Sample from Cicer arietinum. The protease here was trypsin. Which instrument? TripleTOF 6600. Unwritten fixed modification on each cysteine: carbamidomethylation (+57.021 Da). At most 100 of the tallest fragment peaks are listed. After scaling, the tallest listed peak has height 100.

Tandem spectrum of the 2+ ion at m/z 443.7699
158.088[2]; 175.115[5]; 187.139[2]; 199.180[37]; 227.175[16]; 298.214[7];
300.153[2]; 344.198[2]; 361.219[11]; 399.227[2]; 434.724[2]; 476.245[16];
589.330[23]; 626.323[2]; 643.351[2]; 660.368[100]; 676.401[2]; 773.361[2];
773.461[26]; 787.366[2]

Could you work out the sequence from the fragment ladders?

The precursor m/z of 443.7699 at charge 2+ translates to a neutral mass of 885.525 Da.

The y ions, taken from the C-terminus, build up from water plus a proton (19.018):
y 361.219: +342.201 = a gap (residues unknown)
y 476.245: +115.026 = D
y 589.330: +113.085 = L/I
y 660.368: +71.038 = A
Beyond the last y ion, up to the whole peptide (MH+): 226.16 = a gap consistent with L/I + L/I

Starting from a proton (1.007), the b series reads from the N-terminus:
b2 227.175: +226.168 = a gap consistent with L/I + L/I
b3 298.214: +71.039 = A

Sequence with mass gaps: [gap 226.168]ALD[gap 342.201]. Each L may be isoleucine.

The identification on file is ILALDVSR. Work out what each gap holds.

The gap of 226.168 is IL, calculated 226.168.
The gap of 342.201 is VSR, calculated 342.202.
Its calculated mass is 885.528 Da, and the precursor gives 885.525.

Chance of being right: 0.99
Labelled peaks: 361.22 (y3) | 476.25 (y4) | 589.33 (y5) | 660.37 (y6) | 227.18 (b2) | 298.21 (b3) | 199.18 (a2) | 300.15 (int ALD)